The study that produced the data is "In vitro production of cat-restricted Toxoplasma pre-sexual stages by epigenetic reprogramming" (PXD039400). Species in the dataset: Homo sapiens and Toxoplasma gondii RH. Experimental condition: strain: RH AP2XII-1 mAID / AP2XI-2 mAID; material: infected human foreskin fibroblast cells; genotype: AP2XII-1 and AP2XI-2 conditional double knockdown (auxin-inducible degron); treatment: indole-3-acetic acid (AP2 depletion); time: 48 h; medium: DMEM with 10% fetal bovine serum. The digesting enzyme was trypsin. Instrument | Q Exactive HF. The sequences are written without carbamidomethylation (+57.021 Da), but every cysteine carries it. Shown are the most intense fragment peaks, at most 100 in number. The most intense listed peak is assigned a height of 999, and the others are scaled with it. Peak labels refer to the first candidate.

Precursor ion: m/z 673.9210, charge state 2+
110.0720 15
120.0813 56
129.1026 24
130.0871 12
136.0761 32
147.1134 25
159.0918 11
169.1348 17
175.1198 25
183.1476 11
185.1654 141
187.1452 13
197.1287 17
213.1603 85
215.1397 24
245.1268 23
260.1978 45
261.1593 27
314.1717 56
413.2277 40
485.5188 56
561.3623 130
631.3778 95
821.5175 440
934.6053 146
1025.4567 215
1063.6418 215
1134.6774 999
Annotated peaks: 147.1134 is y1 +K; 260.1978 is y2 +L; 561.3623 is y5 +TSL; 821.5175 is y7 +FL; 934.6053 is y8 +L; 1063.6418 is y9 +E; 1134.6774 is y10 +A; 213.1603 is b2 +LV; 129.1026 is y1-H2O; 130.0871 is y1-NH3; 185.1654 is a2; 187.1452 is LT-CO internal; 197.1287 is LT-H2O internal; 215.1397 is LT internal; 261.1593 is LF internal; 314.1717 is AEL internal; 120.0813 is Imm-F
Rank 1: LVAELFLTSLLK
Chance of being right: 99%
Mods: none
Theoretical neutral mass: 1345.8221 Da
Precursor mass error: +4.0 ppm
Share of listed intensity explained: 82%
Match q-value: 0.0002